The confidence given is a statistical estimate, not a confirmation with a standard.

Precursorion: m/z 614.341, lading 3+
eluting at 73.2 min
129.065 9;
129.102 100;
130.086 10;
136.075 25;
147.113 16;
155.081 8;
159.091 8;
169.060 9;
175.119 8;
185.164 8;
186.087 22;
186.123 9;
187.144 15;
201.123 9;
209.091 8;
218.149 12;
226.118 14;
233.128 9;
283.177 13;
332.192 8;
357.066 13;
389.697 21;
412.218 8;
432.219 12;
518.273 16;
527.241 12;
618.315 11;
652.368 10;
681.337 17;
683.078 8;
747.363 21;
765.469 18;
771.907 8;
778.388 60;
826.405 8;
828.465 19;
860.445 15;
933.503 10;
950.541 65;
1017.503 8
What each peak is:
147.113 y_1
218.149 y_2
332.192 y_3
518.273 y_4
681.337 y_5
778.388 y_6
389.697 y_6 2+
828.465 y_14 2+
186.087 b_2
950.541 b_9
129.102 y_1-H2O
130.086 y_1-NH3
201.123 y_2-NH3
169.060 b_2-NH3
136.075 Y immonium
159.091 W immonium
Ranking:
#1 GQLGRPILDIPYWNAK | very strong
Theoretical neutral mass: 1839.9996 Da | Precursor neutral mass: 1840.001 Da | Stretches of unproven order: G1-Q2, L3-D9

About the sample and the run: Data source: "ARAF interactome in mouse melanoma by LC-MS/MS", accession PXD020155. Sample from Mus musculus. Sample details: strain: NRAS-mutated mouse melanoma cells; material: cultured melanoma cells; medium: HAM F-12 with 10% fetal bovine serum; extract: anti-ARAF immunoprecipitation, on-bead tryptic digest. For digestion, trypsin was used. Fragment spectra were generated by HCD and measured on Q Exactive HF-X.